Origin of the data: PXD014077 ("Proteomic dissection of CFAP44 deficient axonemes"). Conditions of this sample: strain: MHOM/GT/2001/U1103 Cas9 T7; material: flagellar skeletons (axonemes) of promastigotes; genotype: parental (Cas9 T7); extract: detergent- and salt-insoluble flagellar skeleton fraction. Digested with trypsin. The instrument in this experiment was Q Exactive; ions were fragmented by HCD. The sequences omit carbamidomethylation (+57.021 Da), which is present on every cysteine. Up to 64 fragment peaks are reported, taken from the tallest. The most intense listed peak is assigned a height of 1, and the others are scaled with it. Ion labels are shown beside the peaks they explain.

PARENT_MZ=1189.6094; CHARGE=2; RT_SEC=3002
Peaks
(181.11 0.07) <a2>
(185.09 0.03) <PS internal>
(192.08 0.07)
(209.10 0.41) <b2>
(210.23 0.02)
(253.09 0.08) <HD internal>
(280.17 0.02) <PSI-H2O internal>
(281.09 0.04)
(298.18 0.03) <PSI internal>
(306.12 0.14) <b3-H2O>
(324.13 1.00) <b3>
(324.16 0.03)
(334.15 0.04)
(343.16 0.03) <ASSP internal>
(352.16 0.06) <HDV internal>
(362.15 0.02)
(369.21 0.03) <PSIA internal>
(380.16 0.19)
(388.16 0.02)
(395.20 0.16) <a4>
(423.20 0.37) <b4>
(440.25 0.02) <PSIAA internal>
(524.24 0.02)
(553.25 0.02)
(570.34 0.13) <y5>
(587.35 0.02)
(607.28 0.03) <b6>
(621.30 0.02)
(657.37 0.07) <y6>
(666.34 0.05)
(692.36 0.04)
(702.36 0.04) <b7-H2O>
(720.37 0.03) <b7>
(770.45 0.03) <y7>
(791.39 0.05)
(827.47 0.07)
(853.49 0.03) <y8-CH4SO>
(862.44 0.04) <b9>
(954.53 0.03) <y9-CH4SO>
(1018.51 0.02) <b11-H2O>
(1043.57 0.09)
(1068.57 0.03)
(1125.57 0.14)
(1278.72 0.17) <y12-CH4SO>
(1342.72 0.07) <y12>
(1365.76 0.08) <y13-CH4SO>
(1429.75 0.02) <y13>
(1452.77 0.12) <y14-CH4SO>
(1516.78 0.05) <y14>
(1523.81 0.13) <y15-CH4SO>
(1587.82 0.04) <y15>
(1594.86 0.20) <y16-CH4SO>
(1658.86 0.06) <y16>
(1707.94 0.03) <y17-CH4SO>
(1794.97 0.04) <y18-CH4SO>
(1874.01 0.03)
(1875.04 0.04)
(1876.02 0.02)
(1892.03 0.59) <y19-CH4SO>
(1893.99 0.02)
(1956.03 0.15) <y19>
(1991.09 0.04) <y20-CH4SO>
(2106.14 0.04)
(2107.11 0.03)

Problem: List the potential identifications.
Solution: AHDVPSIAASSPLNTM[Oxidation]LSPAQVR [near certain, 99%]

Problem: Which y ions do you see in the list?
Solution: y5, y6, y7, y12, y13, y14, y15, y16 and y19.

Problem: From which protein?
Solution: DM10 domain-containing protein (LMXM_27_0870, E9AYY9), residues 220 to 242.

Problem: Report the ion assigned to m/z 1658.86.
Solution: Ion: y16. m/z: 1658.86. Corresponds to the last 16 residues (AASSPLNTMLSPAQVR), charge 1+.

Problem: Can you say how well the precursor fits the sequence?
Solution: The calculated m/z is 1189.6103, so the error is -0.7 ppm.